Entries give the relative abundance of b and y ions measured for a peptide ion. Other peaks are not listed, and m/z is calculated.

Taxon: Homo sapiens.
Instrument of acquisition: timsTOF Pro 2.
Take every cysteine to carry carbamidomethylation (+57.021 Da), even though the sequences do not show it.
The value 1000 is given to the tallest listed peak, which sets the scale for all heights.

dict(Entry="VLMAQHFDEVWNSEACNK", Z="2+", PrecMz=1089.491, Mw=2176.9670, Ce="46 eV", mz_values=[421.186,492.223,543.296,621.266,680.355,708.298,822.341,827.423,942.450,1008.420,1107.489,1170.561,1351.558,1356.641,1470.683,1498.627], intensity_values=[524,603,159,159,397,349,159,762,206,365,175,317,175,1000,619,397], ion=["y3","y4","b5","y5","b6","y6","y7","b7","b8","y8","y9","b10","y11","b11","b12","y12"])

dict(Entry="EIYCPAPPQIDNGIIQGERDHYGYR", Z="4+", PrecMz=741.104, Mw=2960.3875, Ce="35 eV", mz_values=[243.134,406.197,566.228,576.763,640.792,663.281,695.326,697.334,734.318,782.387,810.353,831.371,839.408,896.922,953.464,1056.482,1066.019,1114.546,1150.064,1169.566], intensity_values=[238,406,891,287,574,208,624,465,762,327,99,525,426,1000,257,327,792,406,208,228], ion=["b2","b3","b4","y9^2","y10^2","b5","y5","y11^2","b6","y13^2","y6","b7","y14^2","y15^2","y16^2","b9","y18^2","y19^2","y20^2","b10"])

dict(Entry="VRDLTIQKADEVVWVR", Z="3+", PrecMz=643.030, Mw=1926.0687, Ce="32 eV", mz_values=[256.177,371.204,460.267,484.288,513.309,551.306,559.335,570.822,585.336,658.404,671.878,684.878,698.420,787.446,826.478,902.473,973.510,1101.605,1229.664,1269.680], intensity_values=[250,362,112,396,1000,310,431,250,974,86,396,448,707,207,379,198,509,310,319,207], ion=["b2","b3","y3","b4","b9^2","y9^2","y4","b10^2","b5","y5","y11^2","b12^2","b6","y6","b7","y7","y8","y9","y10","b11"])

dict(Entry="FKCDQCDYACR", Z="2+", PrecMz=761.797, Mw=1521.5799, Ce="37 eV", mz_values=[276.171,406.187,436.201,551.228,569.250,679.287,684.277,839.317,844.308,954.344,972.366,1087.393,1117.408,1188.445,1247.424], intensity_values=[101,1000,505,556,242,626,525,344,394,364,495,434,384,424,212], ion=["b2","y3","b3","b4","y4","b5","y5","b6","y6","b7","y7","y8","b8","b9","y9"])

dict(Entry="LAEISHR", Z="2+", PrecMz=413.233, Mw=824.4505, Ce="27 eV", mz_values=[314.171,399.210,512.294,641.337,712.374], intensity_values=[609,657,438,1000,533], ion=["b3","y3","y4","y5","y6"])

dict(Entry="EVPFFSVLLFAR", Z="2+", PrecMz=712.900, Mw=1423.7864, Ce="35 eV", mz_values=[506.309,619.393,718.461,805.493,952.561,1099.630,1196.683], intensity_values=[147,765,1000,750,912,338,353], ion=["y4","y5","y6","y7","y8","y9","y10"])

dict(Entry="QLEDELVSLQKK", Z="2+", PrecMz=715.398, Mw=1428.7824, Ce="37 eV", mz_values=[275.208,371.193,403.266,486.219,516.350,603.382,615.262,702.451,728.346,815.535,827.415,914.447,944.578,1059.604,1188.647,1301.731], intensity_values=[534,75,646,248,579,1000,83,526,158,707,83,323,165,263,511,83], ion=["y2","b3","y3","b4","y4","y5","b5","y6","b6","y7","b7","b8","y8","y9","y10","y11"])

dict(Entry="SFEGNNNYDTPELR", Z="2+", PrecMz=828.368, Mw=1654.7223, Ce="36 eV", mz_values=[235.108,288.203,364.150,417.246,421.172,514.298,535.215,615.346,649.258,730.373,763.301,893.436,926.364,1007.479,1041.391,1121.522,1142.438,1235.565,1292.587,1421.629], intensity_values=[345,230,295,105,50,1000,430,705,230,235,200,380,115,215,50,145,125,120,165,65], ion=["b2","y2","b3","y3","b4","y4","b5","y5","b6","y6","b7","y7","b8","y8","b9","y9","b10","y10","y11","y12"])